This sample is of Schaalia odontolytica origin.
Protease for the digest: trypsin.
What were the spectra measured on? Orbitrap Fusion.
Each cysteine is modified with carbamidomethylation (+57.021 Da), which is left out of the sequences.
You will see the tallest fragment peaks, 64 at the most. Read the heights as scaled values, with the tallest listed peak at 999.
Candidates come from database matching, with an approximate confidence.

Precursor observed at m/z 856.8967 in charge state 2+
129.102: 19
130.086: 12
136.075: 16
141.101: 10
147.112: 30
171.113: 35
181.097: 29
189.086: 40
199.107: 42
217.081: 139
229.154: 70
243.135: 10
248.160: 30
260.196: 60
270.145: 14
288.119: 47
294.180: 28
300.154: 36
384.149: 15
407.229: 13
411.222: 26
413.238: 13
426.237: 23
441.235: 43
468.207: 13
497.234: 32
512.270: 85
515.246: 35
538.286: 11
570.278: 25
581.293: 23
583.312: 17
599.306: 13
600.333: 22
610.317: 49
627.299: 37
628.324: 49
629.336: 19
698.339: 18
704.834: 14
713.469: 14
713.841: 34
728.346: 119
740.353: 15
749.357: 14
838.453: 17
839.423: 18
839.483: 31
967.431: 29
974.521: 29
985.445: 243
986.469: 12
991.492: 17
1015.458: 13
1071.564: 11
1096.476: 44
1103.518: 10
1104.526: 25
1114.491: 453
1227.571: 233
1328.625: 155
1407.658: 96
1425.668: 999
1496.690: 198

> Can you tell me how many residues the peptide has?
The peptide has 15 residues.

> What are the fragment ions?
y1-18 129.102, y1-17 130.086, imm(Y) 136.075, y1 147.112, internal PT-28 171.113, internal PT-18 181.097, a2 189.086, internal PT 199.107, b2 217.081, internal LE 243.135, y2 248.160, internal APT 270.145, b3 288.119, y3 411.222, internal PTLE 441.235, b5-18 468.207, y4 512.270, internal PTLEE 570.278, b6-18 581.293, b6 599.306, y5 627.299, internal PTLEEQ 698.339, y12-17^2+ 704.834, b7 728.346, y13-17^2+ 740.353, b9-18 967.431, b9 985.445, y9-18 1096.476, y9 1114.491, y10 1227.571, y11 1328.625, y12-18 1407.658, y12 1425.668, y13 1496.690

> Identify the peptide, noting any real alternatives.
SEAPTLEEQTDTYTK, near certain, 99%